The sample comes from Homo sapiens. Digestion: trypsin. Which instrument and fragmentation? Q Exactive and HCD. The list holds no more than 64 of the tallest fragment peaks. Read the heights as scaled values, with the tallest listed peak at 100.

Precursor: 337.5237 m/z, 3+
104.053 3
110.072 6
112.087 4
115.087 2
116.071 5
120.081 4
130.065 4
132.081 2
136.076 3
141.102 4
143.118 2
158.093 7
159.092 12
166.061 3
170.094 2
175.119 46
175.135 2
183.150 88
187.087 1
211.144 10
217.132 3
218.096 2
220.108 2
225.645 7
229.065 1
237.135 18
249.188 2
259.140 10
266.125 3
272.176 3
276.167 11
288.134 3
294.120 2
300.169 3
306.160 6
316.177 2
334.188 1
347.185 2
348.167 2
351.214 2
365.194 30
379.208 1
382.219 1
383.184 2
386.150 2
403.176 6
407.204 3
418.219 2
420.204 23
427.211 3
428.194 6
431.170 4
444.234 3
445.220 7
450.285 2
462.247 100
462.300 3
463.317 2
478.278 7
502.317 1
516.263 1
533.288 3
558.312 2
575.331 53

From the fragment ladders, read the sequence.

The neutral mass calculated from the precursor m/z 337.5237 and charge 3+ is 1009.549 Da.

Beginning at water plus a proton (19.018), read the y ions from the C-terminus:
y1 175.119: +156.101 = R
y2 306.160: +131.041 = M
y3 420.204: +114.044 = N
y4 533.288: +113.084 = L/I
Subtract the last y ion from the whole peptide (MH+): 477.27 = an unread stretch

Stepping through the b ions from the N-terminus, beginning from a proton (1.007):
b2 237.135: +236.128 = a gap that fits H + V (order open)
b3 365.194: +128.059 = Q
b4 478.278: +113.084 = L/I

Reading, N- to C-terminus: [236.128 Da]QLLNMR (unresolved stretches are given as masses). L is written for L/I.

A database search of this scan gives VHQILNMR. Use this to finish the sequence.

- VH: calculated 236.127, observed 236.128
Its calculated mass is 1009.549 Da, and the precursor gives 1009.549.

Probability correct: 0.99
Identified fragments: 104.053 imm(M); 110.072 imm(H); 112.087 imm(R-NH3); 158.093 y1-NH3; 175.119 y1; 237.135 b2; 306.160 y2; 347.185 b3-H2O; 348.167 b3-NH3; 365.194 b3; 379.208 y6-NH3^2; 403.176 y3-NH3; 420.204 y3; 450.285 a4; 478.278 b4; 516.263 y4-NH3; 533.288 y4